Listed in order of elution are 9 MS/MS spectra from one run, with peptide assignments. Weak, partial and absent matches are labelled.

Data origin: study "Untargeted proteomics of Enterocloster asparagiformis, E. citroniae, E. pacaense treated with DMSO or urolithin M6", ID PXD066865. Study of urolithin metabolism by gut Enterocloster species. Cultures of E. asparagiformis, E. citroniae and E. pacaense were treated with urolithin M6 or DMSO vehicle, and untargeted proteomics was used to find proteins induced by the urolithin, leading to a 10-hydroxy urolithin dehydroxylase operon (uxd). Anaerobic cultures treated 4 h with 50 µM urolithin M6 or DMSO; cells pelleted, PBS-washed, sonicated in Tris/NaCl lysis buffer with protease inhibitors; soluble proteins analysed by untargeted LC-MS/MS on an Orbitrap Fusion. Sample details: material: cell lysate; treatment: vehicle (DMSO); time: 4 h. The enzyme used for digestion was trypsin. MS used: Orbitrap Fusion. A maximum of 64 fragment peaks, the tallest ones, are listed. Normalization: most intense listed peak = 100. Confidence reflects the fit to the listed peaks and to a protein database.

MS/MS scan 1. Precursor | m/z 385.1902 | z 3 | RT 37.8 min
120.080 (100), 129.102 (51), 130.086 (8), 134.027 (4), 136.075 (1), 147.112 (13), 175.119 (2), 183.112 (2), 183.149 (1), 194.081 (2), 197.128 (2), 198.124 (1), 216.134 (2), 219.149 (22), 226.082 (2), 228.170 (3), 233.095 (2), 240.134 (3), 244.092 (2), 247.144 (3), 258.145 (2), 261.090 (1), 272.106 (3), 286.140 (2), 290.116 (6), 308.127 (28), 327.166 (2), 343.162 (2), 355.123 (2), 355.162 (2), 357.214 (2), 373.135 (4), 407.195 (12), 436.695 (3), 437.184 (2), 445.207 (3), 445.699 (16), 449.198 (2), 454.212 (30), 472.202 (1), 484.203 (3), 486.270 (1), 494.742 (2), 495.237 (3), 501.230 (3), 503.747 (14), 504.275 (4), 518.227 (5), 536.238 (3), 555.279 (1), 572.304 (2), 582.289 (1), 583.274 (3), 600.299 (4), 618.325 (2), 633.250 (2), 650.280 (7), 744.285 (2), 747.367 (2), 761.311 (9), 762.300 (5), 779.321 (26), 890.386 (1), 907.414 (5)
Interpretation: FVKENEVC[+58.0055]K
Confidence: 90%
Fragment assignments: 120.080 [F immonium], 129.102 [y1-H2O], 454.212 [y7^2], 308.127 [y2], 779.321 [y6], 219.149 [a2], 445.699 [y7-NH3^2], 503.747 [y8^2], 147.112 [y1], 407.195 [y3], 761.311 [y6-H2O], 130.086 [y1-NH3], 650.280 [y5], 290.116 [y2-H2O], 762.300 [y6-NH3], 518.227 [y4-H2O], 907.414 [y7], 373.135 [int. ENE], 536.238 [y4], 228.170 [int. VK], 501.230 [int. KENE], 445.207 [y7-H2O^2], 495.237 [y8-NH3^2], 247.144 [b2], 240.134 [int. KE-H2O], 747.367 [b6], 244.092 [int. EN], 357.214 [int. VKE], 355.123 [int. ENE-H2O], 233.095 [int. VC[+58.0055]-CO], 258.145 [int. KE], 618.325 [b5], 343.162 [int. NEV], 494.742 [y8-H2O^2], 633.250 [y5-NH3], 226.082 [int. EN-H2O], 261.090 [int. VC[+58.0055]], 486.270 [b4-H2O], 890.386 [y7-NH3], 472.202 [int. ENEV]

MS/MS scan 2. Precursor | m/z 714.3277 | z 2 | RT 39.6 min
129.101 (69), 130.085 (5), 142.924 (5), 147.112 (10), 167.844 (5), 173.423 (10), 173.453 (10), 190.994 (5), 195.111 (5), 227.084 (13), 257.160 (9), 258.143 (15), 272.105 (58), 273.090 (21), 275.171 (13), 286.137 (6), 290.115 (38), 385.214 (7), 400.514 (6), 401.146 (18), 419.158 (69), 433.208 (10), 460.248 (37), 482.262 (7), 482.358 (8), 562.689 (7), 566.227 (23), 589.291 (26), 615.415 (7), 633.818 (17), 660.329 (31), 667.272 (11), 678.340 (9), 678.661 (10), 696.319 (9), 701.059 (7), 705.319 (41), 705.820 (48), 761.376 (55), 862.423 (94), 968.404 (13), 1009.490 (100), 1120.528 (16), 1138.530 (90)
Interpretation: C[+58.0055]KEFTTAEGQQK
Confidence: 90%
Fragment assignments: 1009.490 [y9], 862.423 [y8], 1138.530 [y10], 129.101 [y1-H2O], 419.158 [b3], 272.105 [b2-H2O], 761.376 [y7], 705.820 [precursor-H2O^2+i], 705.319 [precursor-H2O^2], 290.115 [b2], 460.248 [y4], 660.329 [y6], 589.291 [y5], 566.227 [b4], 273.090 [b2-NH3], 401.146 [b3-H2O], 633.818 [y11^2], 1120.528 [y10-H2O], 258.143 [y2-NH3], 968.404 [b8], 275.171 [y2], 667.272 [b5], 147.112 [y1], 257.160 [y2-H2O], 130.085 [y1-NH3]

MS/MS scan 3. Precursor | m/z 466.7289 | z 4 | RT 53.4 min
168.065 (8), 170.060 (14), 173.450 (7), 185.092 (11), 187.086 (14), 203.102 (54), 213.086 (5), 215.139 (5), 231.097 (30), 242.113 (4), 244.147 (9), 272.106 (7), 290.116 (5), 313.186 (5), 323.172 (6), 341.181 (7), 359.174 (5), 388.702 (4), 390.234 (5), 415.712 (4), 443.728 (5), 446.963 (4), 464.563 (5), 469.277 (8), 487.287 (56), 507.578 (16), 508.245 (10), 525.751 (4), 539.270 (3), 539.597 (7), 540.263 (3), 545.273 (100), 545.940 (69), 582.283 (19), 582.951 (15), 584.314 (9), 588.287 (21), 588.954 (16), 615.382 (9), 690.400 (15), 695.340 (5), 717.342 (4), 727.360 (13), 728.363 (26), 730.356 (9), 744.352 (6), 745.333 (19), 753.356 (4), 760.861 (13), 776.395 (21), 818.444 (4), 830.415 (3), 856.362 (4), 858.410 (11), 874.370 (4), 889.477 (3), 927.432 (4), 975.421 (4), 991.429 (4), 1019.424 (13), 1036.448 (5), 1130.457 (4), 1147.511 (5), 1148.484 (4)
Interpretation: TEIERGQC[+58.0055]LC[+58.0055]KPGSVK
Confidence: 90%
Fragment assignments: 545.273 [y14^3], 487.287 [y5], 203.102 [a2], 231.097 [b2], 588.287 [y15^3], 776.395 [y7], 507.578 [y13^3], 760.861 [y13^2], 244.147 [y5^2], 615.382 [y6], 469.277 [y5-H2O], 341.181 [int. PGSV], 213.086 [b2-H2O], 464.563 [y12^3], 390.234 [y4], 290.116 [int. C[+58.0055]K], 525.751 [y9^2], 975.421 [b8], 388.702 [y7^2], 242.113 [int. PGS], 889.477 [y8]

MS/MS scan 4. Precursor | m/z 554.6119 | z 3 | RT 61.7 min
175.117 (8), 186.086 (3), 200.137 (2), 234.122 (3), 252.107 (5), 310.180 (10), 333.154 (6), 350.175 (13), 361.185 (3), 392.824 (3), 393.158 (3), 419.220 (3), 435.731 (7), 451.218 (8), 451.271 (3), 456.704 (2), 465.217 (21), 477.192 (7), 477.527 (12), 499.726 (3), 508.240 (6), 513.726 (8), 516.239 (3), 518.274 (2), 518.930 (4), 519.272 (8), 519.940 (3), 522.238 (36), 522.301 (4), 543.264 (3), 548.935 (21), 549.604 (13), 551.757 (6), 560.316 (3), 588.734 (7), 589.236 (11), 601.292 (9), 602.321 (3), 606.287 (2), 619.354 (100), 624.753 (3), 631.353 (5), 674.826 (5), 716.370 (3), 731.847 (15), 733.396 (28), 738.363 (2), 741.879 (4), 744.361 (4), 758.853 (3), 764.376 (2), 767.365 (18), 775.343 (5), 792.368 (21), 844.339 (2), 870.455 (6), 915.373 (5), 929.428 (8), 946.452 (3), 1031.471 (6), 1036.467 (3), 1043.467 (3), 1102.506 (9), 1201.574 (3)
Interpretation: KANFVAC[+58.0055]HNPAYIR
Confidence: 90%
Fragment assignments: 619.354 [y5], 522.238 [b9^2], 733.396 [y6], 548.935 [precursor-NH3^3], 465.217 [b8^2], 792.368 [b7], 767.365 [y13^2], 731.847 [y12^2], 310.180 [y5^2], 1102.506 [y9], 601.292 [y10^2], 929.428 [b8], 513.726 [b9-NH3^2], 175.117 [y1], 435.731 [y7^2], 870.455 [y7], 1031.471 [y8], 551.757 [y9^2], 333.154 [int. ANF], 674.826 [y11^2], 631.353 [b6], 252.107 [int. HN], 775.343 [b7-NH3], 744.361 [b13^2], 522.301 [y4], 602.321 [y5-NH3], 1043.467 [b9], 186.086 [int. AN], 560.316 [b5], 516.239 [y8^2], 1201.574 [y10], 716.370 [y6-NH3], 361.185 [int. NFV], 758.853 [y13-NH3^2], 764.376 [a7], 606.287 [b11^2], 456.704 [b8-NH3^2], 200.137 [b2]

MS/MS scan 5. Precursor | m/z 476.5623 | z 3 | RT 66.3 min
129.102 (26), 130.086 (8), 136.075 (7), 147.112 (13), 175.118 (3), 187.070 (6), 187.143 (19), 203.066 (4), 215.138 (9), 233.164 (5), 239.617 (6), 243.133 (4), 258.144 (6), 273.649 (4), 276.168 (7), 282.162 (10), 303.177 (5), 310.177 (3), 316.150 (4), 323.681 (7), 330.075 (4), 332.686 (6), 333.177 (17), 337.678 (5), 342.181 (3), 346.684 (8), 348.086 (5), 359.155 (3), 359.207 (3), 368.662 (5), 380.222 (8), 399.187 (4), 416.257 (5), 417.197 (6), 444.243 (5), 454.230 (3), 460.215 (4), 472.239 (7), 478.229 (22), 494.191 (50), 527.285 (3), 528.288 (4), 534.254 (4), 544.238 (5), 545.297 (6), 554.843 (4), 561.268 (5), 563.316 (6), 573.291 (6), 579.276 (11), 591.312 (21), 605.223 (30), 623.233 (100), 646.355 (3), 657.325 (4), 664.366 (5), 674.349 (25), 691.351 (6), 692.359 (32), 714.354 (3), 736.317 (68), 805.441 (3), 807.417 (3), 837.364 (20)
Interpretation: FKSDITIEC[+58.0055]GEK
Confidence: 90%
Fragment assignments: 623.233 [y5], 736.317 [y6], 494.191 [y4], 692.359 [b6], 605.223 [y5-H2O], 129.102 [y1-H2O], 674.349 [b6-H2O], 478.229 [b4], 591.312 [b5], 837.364 [y7], 187.143 [int. IT-CO], 333.177 [y3], 147.112 [y1], 215.138 [int. IT], 346.684 [b6^2], 130.086 [y1-NH3], 276.168 [b2], 187.070 [int. GE], 417.197 [int. SDIT], 239.617 [b4^2], 563.316 [a5], 258.144 [y2-H2O], 337.678 [b6-H2O^2], 664.366 [a6], 368.662 [y6^2], 444.243 [int. KSDI], 348.086 [int. EC[+58.0055]G], 243.133 [int. IE], 460.215 [b4-H2O], 316.150 [y3-NH3], 330.075 [int. EC[+58.0055]G-H2O], 203.066 [int. SD], 805.441 [b7]

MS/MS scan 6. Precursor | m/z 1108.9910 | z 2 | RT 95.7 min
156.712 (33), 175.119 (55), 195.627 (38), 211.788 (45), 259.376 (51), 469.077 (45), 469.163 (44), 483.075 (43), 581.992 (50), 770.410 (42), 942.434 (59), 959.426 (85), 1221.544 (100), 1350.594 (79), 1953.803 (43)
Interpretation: FADEFEKEYVSQGYYADR
Confidence: 90%
Fragment assignments: 1221.544 [y10], 959.426 [y8], 1350.594 [y11], 942.434 [y15^2], 175.119 [y1]

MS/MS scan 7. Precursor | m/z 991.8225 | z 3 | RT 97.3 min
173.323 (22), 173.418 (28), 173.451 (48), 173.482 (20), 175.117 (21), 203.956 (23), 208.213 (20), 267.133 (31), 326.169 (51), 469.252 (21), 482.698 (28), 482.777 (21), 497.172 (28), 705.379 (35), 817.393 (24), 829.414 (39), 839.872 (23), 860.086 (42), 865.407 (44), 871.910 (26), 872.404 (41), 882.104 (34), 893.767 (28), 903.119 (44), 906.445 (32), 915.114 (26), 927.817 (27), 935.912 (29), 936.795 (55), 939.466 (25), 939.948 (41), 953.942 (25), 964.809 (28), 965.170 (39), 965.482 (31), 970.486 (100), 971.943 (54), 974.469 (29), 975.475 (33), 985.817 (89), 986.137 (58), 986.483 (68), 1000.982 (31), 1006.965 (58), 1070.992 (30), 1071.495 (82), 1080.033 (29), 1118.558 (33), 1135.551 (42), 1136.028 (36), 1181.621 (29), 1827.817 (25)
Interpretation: SM[+15.9949]FDKLHVYAGPDHQQAAQKPEVLTF
Confidence: 90%
Fragment assignments: 970.486 [precursor-CH4SO^3], 985.817 [precursor-H2O^3], 1006.965 [b18^2], 986.137 [precursor-NH3^3], 326.169 [int. PEV], 705.379 [y6], 975.475 [b8+i], 1118.558 [y20^2], 267.133 [y2], 1070.992 [b19^2], 974.469 [b8], 497.172 [b4]

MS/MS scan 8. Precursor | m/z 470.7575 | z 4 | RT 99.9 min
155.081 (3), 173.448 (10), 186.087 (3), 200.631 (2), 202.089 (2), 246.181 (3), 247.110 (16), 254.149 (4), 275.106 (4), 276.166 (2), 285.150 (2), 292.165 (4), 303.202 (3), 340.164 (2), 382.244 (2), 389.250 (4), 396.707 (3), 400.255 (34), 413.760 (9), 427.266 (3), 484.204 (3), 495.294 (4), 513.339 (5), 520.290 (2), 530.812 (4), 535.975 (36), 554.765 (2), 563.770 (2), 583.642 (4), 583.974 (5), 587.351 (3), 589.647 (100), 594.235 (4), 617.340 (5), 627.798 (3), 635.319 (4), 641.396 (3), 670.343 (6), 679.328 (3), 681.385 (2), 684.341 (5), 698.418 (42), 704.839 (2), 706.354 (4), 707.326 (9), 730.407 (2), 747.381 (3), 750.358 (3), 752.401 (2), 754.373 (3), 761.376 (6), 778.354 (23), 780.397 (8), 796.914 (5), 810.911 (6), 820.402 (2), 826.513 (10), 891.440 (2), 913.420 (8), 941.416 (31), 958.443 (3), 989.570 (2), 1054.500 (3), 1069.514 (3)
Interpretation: IC[+58.0055]FRELAYKGQIPGVK
Confidence: 90%
Fragment assignments: 589.647 [y15^3], 698.418 [y7], 535.975 [y14^3], 400.255 [y4], 247.110 [a2], 826.513 [y8], 413.760 [y8^2], 780.397 [b13-H2O^2], 513.339 [y5], 684.341 [b11^2], 495.294 [y9^2], 254.149 [int. PGV], 530.812 [y10^2], 275.106 [b2], 594.235 [int. C[+58.0055]FRE], 292.165 [int. YK], 303.202 [y3], 427.266 [int. KGQI], 246.181 [y2], 186.087 [int. GQ], 155.081 [int. PG], 1054.500 [b8], 641.396 [y6], 587.351 [y11^2], 891.440 [b7], 200.631 [y4^2], 989.570 [y9], 820.402 [b6], 382.244 [y4-H2O]

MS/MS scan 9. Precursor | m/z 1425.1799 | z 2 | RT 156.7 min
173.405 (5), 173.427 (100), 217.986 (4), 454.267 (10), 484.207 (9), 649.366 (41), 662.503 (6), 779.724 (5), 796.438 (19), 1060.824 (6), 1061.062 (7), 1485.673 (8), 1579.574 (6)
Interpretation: SVLTAIDGTEYTLADDC[+58.0055]NIFPYLTR
Confidence: 60%
Fragment assignments: 649.366 [y5], 796.438 [y6], 454.267 [b5-H2O], 1485.673 [y12]